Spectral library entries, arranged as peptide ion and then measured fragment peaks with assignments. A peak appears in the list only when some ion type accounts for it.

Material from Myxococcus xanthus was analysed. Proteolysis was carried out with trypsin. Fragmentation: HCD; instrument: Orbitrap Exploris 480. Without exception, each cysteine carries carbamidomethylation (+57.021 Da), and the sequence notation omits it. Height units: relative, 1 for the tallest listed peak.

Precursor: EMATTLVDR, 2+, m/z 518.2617
775.429;1.00 (y7)
603.346;0.69 (y5)
704.393;0.58 (y6)
502.300;0.49 (y4)
389.214;0.38 (y3)
261.091;0.19 (b2)
290.145;0.19 (y2)
379.211;0.10 (y7-H2O++)
314.117;0.08 (b3-H2O)
415.164;0.07 (b4-H2O)
906.464;0.05 (y8)
Conf.: 0.99

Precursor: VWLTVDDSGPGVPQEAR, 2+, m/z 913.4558
600.309;1.00 (y5)
286.155;0.44 (b2)
1227.556;0.35 (y12)
1427.677;0.29 (y14)
853.457;0.27 (y8)
997.506;0.20 (y10)
910.479;0.20 (y9)
1326.637;0.16 (y13)
1112.529;0.15 (y11)
1540.748;0.14 (y15)
258.161;0.13 (a2)
482.281;0.12 (b4-H2O)
399.242;0.10 (b3)
581.348;0.09 (b5-H2O)
904.447;0.07 (p-H2O++)
500.289;0.06 (b4)
898.435;0.04 (b8-H2O)
1208.608;0.04 (b12-H2O)
714.382;0.04 (b6)
300.173;0.03 (internal-WL)
Conf.: 0.99

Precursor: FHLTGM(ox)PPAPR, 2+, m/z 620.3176
285.134;1.00 (b2)
955.499;0.62 (y9)
842.426;0.40 (y8)
891.508;0.35 (y9-CH4SO)
546.784;0.24 (y10++)
398.217;0.21 (b3)
778.415;0.19 (y8-CH4SO)
537.312;0.18 (y5)
741.359;0.17 (y7)
257.138;0.16 (a2)
484.736;0.10 (b9++)
537.779;0.08 (y10-H2O++)
611.320;0.06 (p-H2O++)
475.736;0.05 (b9-H2O++)
Conf.: 0.99

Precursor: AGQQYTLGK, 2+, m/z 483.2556
709.385;1.00 (y6)
581.329;0.67 (y5)
410.221;0.60 (y7-H2O++)
418.267;0.55 (y4)
257.125;0.48 (b3)
692.365;0.48 (y6-NH3)
317.218;0.40 (y3)
439.224;0.32 (y8-NH3++)
894.473;0.26 (y8)
820.406;0.21 (y7-NH3)
877.447;0.21 (y8-NH3)
691.380;0.20 (y6-H2O)
837.451;0.16 (y7)
447.736;0.08 (y8++)
385.182;0.08 (b4)
346.192;0.07 (y6-H2O++)
563.314;0.07 (y5-H2O)
355.199;0.06 (y6++)
Conf.: 0.99

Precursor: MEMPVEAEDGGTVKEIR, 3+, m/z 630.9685
750.390;1.00 (y14++)
261.090;0.95 (b2)
500.595;0.36 (y14+++)
479.262;0.35 (y9-NH3++)
652.327;0.28 (y12++)
587.809;0.24 (y11++)
974.524;0.23 (y9)
859.493;0.19 (y8)
701.863;0.19 (y13++)
815.912;0.19 (y15++)
1303.663;0.17 (y12)
1174.616;0.17 (y11)
288.204;0.17 (y2)
544.279;0.17 (y15+++)
326.172;0.12 (internal-PVE)
1103.584;0.11 (y10)
392.132;0.10 (b3)
957.486;0.10 (y9-NH3)
643.325;0.08 (y12-H2O++)
258.146;0.07 (internal-GTV)
741.381;0.07 (y14-H2O++)
802.468;0.07 (y7)
487.767;0.06 (y9++)
880.438;0.06 (y16++)
552.296;0.05 (y10++)
397.209;0.05 (internal-PVEA)
Conf.: 0.99